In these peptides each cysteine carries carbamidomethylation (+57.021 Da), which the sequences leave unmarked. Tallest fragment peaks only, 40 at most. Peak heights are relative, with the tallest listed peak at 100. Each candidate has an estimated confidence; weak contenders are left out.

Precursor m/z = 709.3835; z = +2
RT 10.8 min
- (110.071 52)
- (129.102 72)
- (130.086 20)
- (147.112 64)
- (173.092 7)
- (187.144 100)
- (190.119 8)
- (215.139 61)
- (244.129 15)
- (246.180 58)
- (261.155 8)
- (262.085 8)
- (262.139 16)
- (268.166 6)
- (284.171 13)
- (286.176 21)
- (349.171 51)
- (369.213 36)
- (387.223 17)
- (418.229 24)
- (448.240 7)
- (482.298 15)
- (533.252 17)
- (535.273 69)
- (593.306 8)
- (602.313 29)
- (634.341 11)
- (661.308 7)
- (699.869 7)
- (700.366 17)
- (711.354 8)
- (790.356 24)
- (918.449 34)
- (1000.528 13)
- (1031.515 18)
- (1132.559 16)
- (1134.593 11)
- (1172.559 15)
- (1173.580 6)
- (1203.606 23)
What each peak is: 147.112 -> y1 +K, 246.180 -> y2 +V, 418.229 -> y4 +GD, 533.252 -> y5 +N[+0.9840], 661.308 -> y6 +Q, 790.356 -> y7 +E, 918.449 -> y8 +K, 602.313 -> y11++ +ATI, 215.139 -> b2 +TL, 286.176 -> b3 +A, 387.223 -> b4 +T, 1000.528 -> b9, 129.102 -> y1-H2O, 130.086 -> y1-NH3, 593.306 -> y11-H2O++, 268.166 -> b3-H2O, 369.213 -> b4-H2O, 482.298 -> b5-H2O, 187.144 -> a2, 700.366 -> precursor-H2O++, 173.092 -> int AT
Assignment: TLATIKEQN[+0.9840]GDVK
Probability: 0.99
PTMs: deamidation on N9 | Molecular formula: C60H104N16O23 | Calculated monoisotopic mass: 1416.7460 Da | Protein: 26S proteasome non-ATPase regulatory subunit 12 (PSMD12, O00232) | Location: 148-160 | Observed mass: 1416.752 Da | Order taken from the database: T1-L2, G10-D11

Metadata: Organism(s): Homo sapiens. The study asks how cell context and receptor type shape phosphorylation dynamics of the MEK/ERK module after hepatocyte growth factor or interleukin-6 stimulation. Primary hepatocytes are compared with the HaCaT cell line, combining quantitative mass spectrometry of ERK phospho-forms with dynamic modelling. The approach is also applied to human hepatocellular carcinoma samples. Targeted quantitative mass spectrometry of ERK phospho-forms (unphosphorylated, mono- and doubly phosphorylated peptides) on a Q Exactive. Proteolysis: trypsin. These are HCD spectra.